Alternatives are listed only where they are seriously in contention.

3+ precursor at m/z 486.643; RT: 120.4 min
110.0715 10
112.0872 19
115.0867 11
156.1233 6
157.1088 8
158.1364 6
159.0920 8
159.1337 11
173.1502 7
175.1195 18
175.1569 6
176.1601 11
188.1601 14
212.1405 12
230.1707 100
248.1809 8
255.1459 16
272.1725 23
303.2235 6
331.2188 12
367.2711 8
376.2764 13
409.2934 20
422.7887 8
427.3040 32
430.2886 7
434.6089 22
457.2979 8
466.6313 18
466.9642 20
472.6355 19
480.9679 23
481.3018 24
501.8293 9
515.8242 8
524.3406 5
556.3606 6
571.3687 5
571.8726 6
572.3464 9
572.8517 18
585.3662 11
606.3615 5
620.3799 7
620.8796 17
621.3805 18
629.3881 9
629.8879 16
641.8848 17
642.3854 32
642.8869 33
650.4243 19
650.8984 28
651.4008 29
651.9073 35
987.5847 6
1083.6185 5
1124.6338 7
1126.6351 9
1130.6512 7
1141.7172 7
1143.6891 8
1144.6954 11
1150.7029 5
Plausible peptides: {"[TMT6plex]-TVK[TMT6plex]GWRPR": 0.90}
Chemical formula: C61[13C]8H114N18[15N]2O14; Calculated monoisotopic mass: 1456.9032 Da; Matched intensity: 31%; Bond coverage: 6 of 7; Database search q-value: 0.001; Taxon: Mus musculus; Measured neutral mass: 1456.907 Da; Stretches of unproven order: K3-G4
Peak identities:
- 112.09: immonium R-NH3
- 157.11: y1-H2O
- 159.09: immonium W
- 175.12: y1
- 230.17: cleaved tag
- 255.15: y2-NH3
- 272.17: y2
- 303.22: a1
- 331.22: b1
- 422.79: b4++
- 430.29: b2
- 480.97: parent-NH3+++
- 481.30: parent-NH3+++ M+1
- 515.82: b5++
- 585.37: b6-NH3++

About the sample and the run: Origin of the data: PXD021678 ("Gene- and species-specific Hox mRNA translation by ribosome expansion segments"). Organism: Mus musculus. Sample conditions: strain: C3H/10T1/2; material: cell lysate; extract: 4xS1m aptamer RNA pulldown, RNase A eluate. Cleavage enzyme: trypsin. Fragmentation by HCD; spectra measured on LTQ Orbitrap Elite.